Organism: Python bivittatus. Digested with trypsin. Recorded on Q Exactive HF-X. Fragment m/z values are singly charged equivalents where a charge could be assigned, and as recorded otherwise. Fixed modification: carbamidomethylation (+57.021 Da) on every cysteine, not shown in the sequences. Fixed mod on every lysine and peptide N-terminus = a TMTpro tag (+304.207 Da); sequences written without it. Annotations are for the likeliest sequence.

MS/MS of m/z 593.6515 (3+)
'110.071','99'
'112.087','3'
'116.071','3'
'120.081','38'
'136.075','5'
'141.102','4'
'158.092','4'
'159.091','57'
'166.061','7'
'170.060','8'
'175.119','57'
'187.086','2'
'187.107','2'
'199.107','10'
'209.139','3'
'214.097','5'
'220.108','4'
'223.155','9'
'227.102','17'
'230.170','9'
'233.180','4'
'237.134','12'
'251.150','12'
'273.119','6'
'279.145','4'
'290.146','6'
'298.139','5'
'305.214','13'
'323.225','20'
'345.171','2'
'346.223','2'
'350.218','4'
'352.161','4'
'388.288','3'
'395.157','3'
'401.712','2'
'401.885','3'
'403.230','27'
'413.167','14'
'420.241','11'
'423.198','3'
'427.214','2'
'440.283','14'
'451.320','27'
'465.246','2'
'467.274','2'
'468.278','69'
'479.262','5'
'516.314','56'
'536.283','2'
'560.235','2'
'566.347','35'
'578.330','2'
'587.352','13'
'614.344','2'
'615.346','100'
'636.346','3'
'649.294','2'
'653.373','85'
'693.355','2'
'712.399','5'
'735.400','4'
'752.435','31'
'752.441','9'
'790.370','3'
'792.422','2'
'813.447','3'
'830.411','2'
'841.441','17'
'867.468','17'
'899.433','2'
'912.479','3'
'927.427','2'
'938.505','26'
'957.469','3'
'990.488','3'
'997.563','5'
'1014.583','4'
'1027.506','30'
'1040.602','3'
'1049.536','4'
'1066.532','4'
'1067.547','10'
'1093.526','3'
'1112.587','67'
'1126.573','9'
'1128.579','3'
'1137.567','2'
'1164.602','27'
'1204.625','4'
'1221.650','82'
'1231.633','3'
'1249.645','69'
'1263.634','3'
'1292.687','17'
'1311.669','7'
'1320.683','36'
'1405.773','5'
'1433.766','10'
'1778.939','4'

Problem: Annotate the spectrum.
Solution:
m/z 175.119: y1+ +R
m/z 290.146: y2+ +D
m/z 403.230: y3+ +L
m/z 516.314: y4+ +L
m/z 653.373: y5+ +H
m/z 752.441: y6+ +V
m/z 867.468: y7+ +D
m/z 938.505: y8+ +A
m/z 1067.547: y9+ +E
m/z 1164.602: y10+ +P
m/z 1311.669: y11+ +F
m/z 468.278: b1+ +Y
m/z 615.346: b2+ +F
m/z 712.399: b3+ +P
m/z 841.441: b4+ +E
m/z 912.479: b5+ +A
m/z 1027.506: b6+ +D
m/z 1126.573: b7+ +V
m/z 1263.634: b8+ +H
m/z 158.092: y1-NH3+
m/z 273.119: y2-NH3+
m/z 636.346: y5-NH3+
m/z 1049.536: y9-H2O+
m/z 440.283: a1+
m/z 587.352: a2+
m/z 813.447: a4+
m/z 1778.939: precursor+
m/z 199.107: PE-CO internal
m/z 209.139: VH-CO internal
m/z 223.155: HL-CO internal
m/z 227.102: PE internal
m/z 237.134: VH internal
m/z 251.150: HL internal
m/z 298.139: PEA internal
m/z 350.218: VHL internal
m/z 352.161: DVH internal
m/z 413.167: PEAD internal
m/z 423.198: ADVH internal
m/z 465.246: DVHL internal
m/z 479.262: HLLD internal
m/z 649.294: PEADVH internal
m/z 110.071: imm(H)
m/z 112.087: imm(R-NH3)
m/z 120.081: imm(F)
m/z 136.075: imm(Y)
m/z 305.214: whole tag

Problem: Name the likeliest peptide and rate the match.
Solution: YFPEADVHLLDR
Probability correct: 99%
Also possible: none

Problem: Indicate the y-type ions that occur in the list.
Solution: y1, y2, y3, y4, y5, y6, y7, y8, y9, y10 and y11.